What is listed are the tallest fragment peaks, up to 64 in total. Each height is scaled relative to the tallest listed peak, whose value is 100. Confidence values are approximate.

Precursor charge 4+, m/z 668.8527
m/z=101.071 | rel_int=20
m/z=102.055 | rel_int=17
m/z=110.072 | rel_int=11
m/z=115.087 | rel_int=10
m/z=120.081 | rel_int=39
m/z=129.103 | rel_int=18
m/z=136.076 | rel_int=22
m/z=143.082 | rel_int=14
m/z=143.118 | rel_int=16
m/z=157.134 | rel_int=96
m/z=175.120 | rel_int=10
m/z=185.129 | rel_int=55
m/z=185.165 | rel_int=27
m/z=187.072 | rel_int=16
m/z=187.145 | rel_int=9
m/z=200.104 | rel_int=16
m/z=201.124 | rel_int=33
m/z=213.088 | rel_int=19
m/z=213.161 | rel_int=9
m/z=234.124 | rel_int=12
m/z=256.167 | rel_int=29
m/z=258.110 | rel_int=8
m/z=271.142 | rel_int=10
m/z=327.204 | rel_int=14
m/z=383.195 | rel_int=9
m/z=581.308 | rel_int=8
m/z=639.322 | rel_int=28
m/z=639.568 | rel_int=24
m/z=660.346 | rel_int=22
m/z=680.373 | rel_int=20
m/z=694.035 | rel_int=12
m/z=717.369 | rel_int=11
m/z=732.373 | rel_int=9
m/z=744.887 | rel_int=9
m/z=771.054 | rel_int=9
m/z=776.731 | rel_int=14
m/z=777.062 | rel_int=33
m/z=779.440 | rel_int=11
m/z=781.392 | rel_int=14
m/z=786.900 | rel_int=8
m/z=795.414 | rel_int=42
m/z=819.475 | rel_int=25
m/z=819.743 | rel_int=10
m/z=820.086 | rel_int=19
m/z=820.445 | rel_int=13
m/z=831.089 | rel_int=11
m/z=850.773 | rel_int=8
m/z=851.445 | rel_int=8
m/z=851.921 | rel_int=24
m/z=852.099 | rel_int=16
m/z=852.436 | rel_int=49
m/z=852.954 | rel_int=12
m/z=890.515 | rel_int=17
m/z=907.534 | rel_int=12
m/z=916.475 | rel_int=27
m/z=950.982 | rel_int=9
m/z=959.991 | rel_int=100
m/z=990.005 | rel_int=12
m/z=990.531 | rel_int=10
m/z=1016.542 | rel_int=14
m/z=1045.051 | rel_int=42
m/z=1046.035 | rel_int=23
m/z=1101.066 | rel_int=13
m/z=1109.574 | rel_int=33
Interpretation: no reliable match
Observed mass: 2671.382 Da

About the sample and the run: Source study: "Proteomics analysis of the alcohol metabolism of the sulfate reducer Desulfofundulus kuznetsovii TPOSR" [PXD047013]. Derived from Desulfofundulus sp. TPOSR. The sample: strain: TPOSR (DSM 110707); genome: GCF_011393055.1; material: cells; treatment: lactate (20 mM) as electron donor; time: mid-exponential phase. Digestion was done with trypsin. The measurements used Orbitrap Exploris 480 as the mass spectrometer and HCD for fragmentation.